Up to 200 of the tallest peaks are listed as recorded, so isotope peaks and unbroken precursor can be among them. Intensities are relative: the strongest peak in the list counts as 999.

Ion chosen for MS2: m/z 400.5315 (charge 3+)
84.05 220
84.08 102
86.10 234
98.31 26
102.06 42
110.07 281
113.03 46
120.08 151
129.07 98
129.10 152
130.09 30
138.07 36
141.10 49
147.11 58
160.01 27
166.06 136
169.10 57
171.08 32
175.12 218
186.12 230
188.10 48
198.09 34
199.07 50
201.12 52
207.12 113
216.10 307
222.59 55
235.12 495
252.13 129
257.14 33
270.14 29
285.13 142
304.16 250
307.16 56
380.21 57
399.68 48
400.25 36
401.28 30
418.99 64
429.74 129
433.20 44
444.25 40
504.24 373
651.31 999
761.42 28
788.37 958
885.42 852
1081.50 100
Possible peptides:
1. TNVPHFAEER - 0.99
Share of listed intensity explained: 73%; Backbone bonds with an ion: 8 of 9; From protein: Sulfite oxidase (BJF96_g10197, A0A2J8CWI5); Residues: 15-24; Neutral mass: 1198.573 Da
Matched peaks: 84.05: immonium E-H2O, 102.06: immonium E, 110.07: immonium H, 120.08: immonium F, 175.12: y1+, 188.10: a2+, 198.09: b2-H2O+, 199.07: b2-NH3+, 207.12: int PH-CO, 216.10: b2+, 235.12: int PH, 257.14: int HF-CO, 285.13: int HF, 304.16: y2+, 433.20: y3+, 504.24: y4+, 651.31: y5+, 788.37: y6+, 885.42: y7+, 1081.50: y9-NH3+

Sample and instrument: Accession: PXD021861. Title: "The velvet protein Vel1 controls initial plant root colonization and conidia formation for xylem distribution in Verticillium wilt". The sample derives from Verticillium dahliae JR2. Protease: trypsin. Measured on Q Exactive HF. Charge deconvolution was applied to those fragments whose charge was readable.